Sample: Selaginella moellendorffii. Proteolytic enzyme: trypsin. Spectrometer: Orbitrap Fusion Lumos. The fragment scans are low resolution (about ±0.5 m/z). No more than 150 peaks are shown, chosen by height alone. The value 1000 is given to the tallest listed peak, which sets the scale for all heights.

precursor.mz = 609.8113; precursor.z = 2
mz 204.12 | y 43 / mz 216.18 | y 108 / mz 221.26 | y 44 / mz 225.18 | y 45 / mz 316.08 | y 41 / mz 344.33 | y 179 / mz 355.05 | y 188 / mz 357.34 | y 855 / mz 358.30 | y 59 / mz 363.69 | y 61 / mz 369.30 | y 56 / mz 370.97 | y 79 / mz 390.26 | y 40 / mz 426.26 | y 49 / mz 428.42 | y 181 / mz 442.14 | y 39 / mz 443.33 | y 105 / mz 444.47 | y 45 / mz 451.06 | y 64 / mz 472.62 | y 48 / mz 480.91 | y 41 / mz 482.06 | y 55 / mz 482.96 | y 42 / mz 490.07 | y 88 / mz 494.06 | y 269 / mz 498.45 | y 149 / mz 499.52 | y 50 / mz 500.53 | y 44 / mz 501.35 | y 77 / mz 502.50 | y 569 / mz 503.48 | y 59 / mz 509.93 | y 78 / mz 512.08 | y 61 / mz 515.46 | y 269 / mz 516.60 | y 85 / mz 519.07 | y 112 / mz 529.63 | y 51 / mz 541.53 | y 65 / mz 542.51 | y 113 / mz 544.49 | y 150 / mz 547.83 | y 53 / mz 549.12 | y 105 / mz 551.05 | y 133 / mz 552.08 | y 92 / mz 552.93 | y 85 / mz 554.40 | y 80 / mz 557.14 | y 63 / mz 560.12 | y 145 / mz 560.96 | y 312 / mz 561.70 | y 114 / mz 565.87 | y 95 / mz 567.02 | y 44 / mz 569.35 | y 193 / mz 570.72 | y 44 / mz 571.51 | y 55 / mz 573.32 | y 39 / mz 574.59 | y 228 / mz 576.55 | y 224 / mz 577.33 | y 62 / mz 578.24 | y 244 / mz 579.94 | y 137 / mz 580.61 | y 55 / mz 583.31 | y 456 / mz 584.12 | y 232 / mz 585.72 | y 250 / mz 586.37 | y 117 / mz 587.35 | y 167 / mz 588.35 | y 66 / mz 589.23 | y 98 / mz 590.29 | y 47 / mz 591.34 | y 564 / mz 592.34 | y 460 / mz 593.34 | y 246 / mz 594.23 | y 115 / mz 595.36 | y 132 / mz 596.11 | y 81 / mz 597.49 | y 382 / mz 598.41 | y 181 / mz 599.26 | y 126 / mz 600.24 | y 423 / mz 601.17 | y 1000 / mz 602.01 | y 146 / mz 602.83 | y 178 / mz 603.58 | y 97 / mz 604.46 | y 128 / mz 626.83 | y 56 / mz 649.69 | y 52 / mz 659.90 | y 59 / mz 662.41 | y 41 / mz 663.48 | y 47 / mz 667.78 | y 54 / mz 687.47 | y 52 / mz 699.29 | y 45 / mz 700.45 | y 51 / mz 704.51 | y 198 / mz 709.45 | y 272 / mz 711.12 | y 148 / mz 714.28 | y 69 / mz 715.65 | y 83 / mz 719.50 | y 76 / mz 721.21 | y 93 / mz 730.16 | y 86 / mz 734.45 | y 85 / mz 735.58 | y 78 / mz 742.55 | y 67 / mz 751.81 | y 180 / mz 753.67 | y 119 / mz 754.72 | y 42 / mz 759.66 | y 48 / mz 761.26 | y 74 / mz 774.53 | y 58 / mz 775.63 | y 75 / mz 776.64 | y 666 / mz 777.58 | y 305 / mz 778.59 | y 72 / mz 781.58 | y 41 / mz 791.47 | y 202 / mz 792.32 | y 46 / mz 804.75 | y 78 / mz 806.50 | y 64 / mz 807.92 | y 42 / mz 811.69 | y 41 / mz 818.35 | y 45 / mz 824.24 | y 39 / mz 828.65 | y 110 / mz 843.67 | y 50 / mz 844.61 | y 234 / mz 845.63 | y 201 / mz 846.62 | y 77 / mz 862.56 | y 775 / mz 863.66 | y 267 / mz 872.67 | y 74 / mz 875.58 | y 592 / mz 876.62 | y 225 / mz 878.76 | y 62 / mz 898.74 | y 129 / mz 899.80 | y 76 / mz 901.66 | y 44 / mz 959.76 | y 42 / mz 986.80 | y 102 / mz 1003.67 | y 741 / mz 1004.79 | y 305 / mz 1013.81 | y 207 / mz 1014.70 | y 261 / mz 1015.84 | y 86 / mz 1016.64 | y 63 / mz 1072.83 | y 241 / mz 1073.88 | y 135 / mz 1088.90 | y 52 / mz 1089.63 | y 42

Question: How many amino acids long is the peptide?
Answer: Residues: 11.

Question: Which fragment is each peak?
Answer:
precursor-H2O 2+	601.17
y3	357.34
b8	862.56
y9	1003.67
y7	776.64
y8	875.58
y9 2+	502.50
y9 M+1	1004.79
y7 M+1	777.58
y5	515.46
b8 M+1	863.66
y8 M+1	876.62
b7	791.47
b6	704.51
y4	428.42
b3	344.33
y5-NH3	498.45
b2	216.18
b4	443.33
y5 M+1	516.60
y3 M+1	358.30
b7-NH3	774.53
b6-NH3	687.47
y5-NH3 M+1	499.52
b4-NH3	426.26
b7 M+1	792.32
y6	662.41

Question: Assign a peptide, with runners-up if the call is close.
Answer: SQQVNM(+15.99)SAPLK
Confidence: secure

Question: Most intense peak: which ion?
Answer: m/z 601.17 represents precursor-H2O 2+, namely the whole peptide after loss of water.

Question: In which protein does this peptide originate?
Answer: glycine--tRNA ligase (SELMODRAFT_268427, D8SD08), residues 316 to 326 (other genes whose proteins hold it: 1).

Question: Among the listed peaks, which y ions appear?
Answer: y3, y4, y5, y6, y7, y8 and y9.